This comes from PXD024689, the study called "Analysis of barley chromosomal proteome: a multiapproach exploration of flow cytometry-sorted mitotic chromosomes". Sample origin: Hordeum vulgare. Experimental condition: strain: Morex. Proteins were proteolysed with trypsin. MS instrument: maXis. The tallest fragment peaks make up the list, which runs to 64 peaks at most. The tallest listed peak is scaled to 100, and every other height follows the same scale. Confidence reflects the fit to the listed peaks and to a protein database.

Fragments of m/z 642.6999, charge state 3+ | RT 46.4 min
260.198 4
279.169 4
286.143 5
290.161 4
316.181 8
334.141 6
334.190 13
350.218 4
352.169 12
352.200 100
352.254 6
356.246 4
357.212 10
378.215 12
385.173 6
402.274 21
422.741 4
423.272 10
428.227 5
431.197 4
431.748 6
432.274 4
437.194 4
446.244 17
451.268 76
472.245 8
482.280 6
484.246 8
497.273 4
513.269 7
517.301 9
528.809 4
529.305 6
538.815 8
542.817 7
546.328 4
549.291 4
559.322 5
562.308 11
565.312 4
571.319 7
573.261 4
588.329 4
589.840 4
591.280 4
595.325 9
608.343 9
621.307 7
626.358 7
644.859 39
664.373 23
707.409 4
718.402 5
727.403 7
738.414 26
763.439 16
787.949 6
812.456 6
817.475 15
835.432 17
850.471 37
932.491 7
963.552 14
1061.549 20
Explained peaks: 260.198 [y2 +LK] | 402.274 [y4 +AA] | 517.301 [y5 +D] | 664.373 [y6 +F] | 763.439 [y7 +V] | 850.471 [y8 +S] | 963.552 [y9 +L] | 482.280 [y9++] | 546.328 [y10++ +K] | 738.414 [y14++] | 787.949 [y15++ +V] | 571.319 [y16+++ +H] | 352.200 [b3 +TIH] | 451.268 [b4 +V] | 835.432 [b8] | 538.815 [b10++ +KL] | 334.190 [b3-H2O] | 316.181 [b6-H2O++] | 423.272 [a4] | 334.141 [int(FDA)] | 350.218 [int(IHV)] | 385.173 [int(PTGE)] | 513.269 [int(PTGEK)] | 626.358 [int(PTGEKL)]
Top hit: TIHVPTGEKLSVFDAALK (0.99)
Modifications: none; Theoretical neutral mass: 1925.0622 Da; Precursor mass error: +8.1 ppm; Intensity explained: 59%; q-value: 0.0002; Neutral mass: 1925.078 Da; Residues whose order the peaks leave open: T1-I2, P5-E8, L17-K18